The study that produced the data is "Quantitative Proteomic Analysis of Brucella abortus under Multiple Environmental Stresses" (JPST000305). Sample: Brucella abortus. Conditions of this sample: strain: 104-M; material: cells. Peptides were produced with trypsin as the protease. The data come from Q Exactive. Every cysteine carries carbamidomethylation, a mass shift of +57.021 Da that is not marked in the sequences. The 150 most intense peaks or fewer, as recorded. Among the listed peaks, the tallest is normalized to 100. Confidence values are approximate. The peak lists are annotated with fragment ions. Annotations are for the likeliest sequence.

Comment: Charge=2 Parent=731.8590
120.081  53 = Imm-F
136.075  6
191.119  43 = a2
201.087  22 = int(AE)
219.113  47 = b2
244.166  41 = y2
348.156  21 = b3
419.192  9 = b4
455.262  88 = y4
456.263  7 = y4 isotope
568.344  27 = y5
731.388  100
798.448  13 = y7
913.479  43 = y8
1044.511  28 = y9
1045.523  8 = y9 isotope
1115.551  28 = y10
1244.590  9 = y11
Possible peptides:
1. FAEAMDMVLPNPK [0.99]
PTMs: none
Precursor mass error: +2.6 ppm
Intensity explained: 82%
Bonds covered: 8 of 12
Protein: Type I restriction enzyme endonuclease subunit (hsdR, Q578W6)
Location: 742-754
Protein's organism: Brucella abortus
Residues whose order the peaks leave open: F1-A2, M7-V8, P10-N11, P12-K13